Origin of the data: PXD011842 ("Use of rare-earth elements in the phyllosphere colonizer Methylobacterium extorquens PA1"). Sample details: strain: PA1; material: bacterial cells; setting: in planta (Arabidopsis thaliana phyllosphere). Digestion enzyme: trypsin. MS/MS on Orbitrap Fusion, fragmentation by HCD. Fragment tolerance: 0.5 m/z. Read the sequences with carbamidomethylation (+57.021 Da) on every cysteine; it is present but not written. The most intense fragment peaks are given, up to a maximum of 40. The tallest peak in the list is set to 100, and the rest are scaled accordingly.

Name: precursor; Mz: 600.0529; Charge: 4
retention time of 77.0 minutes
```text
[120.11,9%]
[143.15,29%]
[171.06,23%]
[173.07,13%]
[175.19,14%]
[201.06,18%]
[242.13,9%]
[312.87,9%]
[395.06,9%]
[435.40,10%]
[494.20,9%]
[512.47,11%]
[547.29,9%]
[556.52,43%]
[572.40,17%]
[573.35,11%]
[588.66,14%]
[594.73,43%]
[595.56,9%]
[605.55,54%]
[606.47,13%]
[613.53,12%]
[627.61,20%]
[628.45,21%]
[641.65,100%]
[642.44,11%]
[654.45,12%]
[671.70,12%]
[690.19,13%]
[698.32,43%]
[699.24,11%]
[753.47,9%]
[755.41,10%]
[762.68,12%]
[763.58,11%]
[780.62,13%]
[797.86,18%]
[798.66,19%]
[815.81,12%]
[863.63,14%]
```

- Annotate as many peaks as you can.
  120.11,immonium F
173.07,a2
175.19,y1
201.06,b2
435.40,y3
556.52,y9(2+)
572.40,y4
641.65,y11(2+)
654.45,y5-17 or b7-18
671.70,y5
698.32,y12(2+)
762.68,y13(2+)
797.86,y14(2+)
863.63,y15(2+)

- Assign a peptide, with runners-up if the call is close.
  EAETVAAMAELGLSSEHVHFLR
Confidence in the match: confident
Alternatives: none found

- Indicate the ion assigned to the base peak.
  At m/z 641.65: y11(2+), corresponding to the last 11 residues (GLSSEHVHFLR), charge 2+.

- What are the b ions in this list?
  b2.

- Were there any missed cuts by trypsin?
  The peptide contains none.

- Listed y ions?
  y1, y3, y4, y5, y9, y11, y12, y13, y14 and y15.